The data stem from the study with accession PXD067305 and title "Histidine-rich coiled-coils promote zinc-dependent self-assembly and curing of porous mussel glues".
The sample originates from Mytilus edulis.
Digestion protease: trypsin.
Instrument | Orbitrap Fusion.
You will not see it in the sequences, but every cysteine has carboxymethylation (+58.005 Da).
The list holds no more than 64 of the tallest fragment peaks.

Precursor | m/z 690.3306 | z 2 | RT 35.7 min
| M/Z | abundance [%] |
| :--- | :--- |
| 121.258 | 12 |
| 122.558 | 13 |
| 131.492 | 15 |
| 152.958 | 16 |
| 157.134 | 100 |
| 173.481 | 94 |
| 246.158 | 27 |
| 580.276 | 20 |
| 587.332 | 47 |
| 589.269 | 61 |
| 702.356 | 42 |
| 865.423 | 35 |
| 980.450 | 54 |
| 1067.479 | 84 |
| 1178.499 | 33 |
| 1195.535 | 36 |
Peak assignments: 157.134: a2 | 246.158: y2 | 587.332: y5 | 589.269: y10-H2O++ | 702.356: y6 | 865.423: y7 | 980.450: y8 | 1067.479: y9 | 1195.535: y10
Assignment: AIQSDYDNLNAR (prob. 0.99)
Molecular formula: C57H90N18O22; Calculated mass: 1378.6477 Da; Organism: Mytilus edulis; Cleavage: one end was not made by the enzyme; Stretches of unproven order: A1-I2, N8-N10, A11-R12